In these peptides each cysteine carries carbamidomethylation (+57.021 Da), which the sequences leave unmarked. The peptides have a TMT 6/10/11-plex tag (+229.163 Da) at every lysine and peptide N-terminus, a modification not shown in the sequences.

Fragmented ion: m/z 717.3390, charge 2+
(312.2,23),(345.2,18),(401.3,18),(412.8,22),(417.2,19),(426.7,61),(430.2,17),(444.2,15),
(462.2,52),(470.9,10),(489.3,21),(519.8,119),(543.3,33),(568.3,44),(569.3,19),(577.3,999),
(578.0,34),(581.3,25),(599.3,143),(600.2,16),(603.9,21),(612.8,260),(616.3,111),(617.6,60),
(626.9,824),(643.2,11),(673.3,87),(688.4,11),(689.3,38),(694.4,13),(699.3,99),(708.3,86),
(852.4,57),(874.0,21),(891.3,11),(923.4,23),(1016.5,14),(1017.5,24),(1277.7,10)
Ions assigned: b1 345.2, b6²⁺ 426.7, b7²⁺ 462.2, b8²⁺ 519.8, b3 543.3, b9²⁺ 577.3, b10²⁺ 626.9, prec-H2O²⁺ 708.3, b6 852.4, b7 923.4
Candidates:
* DVVGDHADDVY (prob. 99%)
Chemical formula: C59[13C]4H93N14[15N]O23 | Calculated monoisotopic mass: 1432.6673 Da | Precursor mass error: -2.7 ppm | Intensity explained: 65% | Bond coverage: 7 of 10 | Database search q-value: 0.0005 | Measured neutral mass: 1432.663 Da | Residues whose order the peaks leave open: G4-H6

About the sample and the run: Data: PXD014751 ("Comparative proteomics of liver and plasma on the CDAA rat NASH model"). Sample source (organism): Rattus norvegicus. Sample conditions: strain: Han Wistar (RjHan:WI); time: 12 weeks on diet; diet: CDAA and CSAA animals mixed in one TMT plex. Protease for the digest: trypsin. Data were collected with CID fragmentation on Orbitrap Fusion Lumos. Expect fragment mass errors of up to 0.5 m/z.